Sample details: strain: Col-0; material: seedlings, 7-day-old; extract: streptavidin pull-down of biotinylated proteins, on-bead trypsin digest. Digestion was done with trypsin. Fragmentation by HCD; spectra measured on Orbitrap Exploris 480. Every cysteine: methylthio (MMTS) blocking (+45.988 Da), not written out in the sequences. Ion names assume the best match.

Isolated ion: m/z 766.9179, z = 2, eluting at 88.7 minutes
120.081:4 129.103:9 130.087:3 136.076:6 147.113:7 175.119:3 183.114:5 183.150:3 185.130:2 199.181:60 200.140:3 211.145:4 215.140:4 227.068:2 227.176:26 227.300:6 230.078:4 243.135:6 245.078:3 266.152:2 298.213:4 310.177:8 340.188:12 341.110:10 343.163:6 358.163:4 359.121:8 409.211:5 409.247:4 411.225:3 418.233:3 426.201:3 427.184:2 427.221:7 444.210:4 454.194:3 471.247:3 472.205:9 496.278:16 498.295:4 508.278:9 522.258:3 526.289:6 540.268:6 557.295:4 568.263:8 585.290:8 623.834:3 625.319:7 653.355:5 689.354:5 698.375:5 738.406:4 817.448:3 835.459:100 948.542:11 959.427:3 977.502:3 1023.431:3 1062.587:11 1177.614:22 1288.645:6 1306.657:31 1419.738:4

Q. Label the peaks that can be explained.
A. y(1)+ at 147.113; y(2)+ at 310.177; y(3)+ at 409.247; y(4)+ at 496.278; y(5)+ at 625.319; y(6)+ at 738.406; y(7)+ at 835.459; y(7)++ at 418.233; y(8)+ at 948.542; y(9)+ at 1062.587; y(10)+ at 1177.614; y(11)+ at 1306.657; y(12)+ at 1419.738; b(2)+ at 227.176; b(4)+ at 471.247; b(5)+ at 585.290; b(6)+ at 698.375; y(1)-H2O+ at 129.103; y(1)-NH3+ at 130.087; y(7)-H2O+ at 817.448; y(11)-H2O+ at 1288.645; b(5)-NH3+ at 568.263; a(2)+ at 199.181; a(5)+ at 557.295; internal LP-CO at 183.150; internal LP at 211.145; internal LE-CO at 215.140; internal ED-H2O at 227.068; internal DN at 230.078; internal LE at 243.135; internal ED at 245.078; internal PLE at 340.188; internal EDN-H2O at 341.110; internal DNL at 343.163; internal LED at 358.163; internal EDN at 359.121; internal PLES at 427.221; internal LEDN at 472.205; internal PLESV at 526.289; internal PLESVY at 689.354; imm(Y) at 136.076

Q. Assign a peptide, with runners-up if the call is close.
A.
* LLEDNLPLESVYK [90%]